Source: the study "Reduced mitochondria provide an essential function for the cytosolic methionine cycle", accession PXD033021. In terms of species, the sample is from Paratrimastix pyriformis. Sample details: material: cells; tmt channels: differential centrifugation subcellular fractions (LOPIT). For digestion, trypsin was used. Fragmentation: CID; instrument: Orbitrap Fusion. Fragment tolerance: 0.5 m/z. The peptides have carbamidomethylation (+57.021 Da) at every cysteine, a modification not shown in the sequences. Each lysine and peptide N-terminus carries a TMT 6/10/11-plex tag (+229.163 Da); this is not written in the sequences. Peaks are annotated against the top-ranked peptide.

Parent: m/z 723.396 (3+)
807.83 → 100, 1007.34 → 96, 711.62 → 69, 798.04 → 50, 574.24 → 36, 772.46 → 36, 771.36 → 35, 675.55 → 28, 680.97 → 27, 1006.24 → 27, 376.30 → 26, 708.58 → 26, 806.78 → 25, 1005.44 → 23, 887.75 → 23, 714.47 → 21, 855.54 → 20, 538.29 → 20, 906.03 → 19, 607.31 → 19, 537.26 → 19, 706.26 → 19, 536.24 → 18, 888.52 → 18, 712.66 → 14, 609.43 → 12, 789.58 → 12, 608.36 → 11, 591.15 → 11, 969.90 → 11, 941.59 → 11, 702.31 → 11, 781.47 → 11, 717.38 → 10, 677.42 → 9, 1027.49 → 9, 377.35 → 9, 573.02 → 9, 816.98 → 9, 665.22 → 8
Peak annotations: 376.30: y1 +K, 536.24: y2 +C, 607.31: y3 +A, 706.26: y4 +V, 1027.49: y7 +GE[Cation:Na]I, 677.42: y11(2+), 798.04: y13(2+) +QL, 855.54: y14(2+) +D, 941.59: y16(2+) +TA, 574.24: b4, 702.31: b5 +Q, 675.55: b12(2+), 781.47: b14(2+) +IV, 816.98: b15(2+) +A, 772.46: b14-18(2+), 807.83: b15-18(2+), 717.38: prec-18(3+), 377.35: y1 13C
Likeliest peptide: GTADQLAGVVGEIVACK plus a sodium ion in place of a proton (+21.982 Da), site not determined
Confidence: 90%
Close rivals: -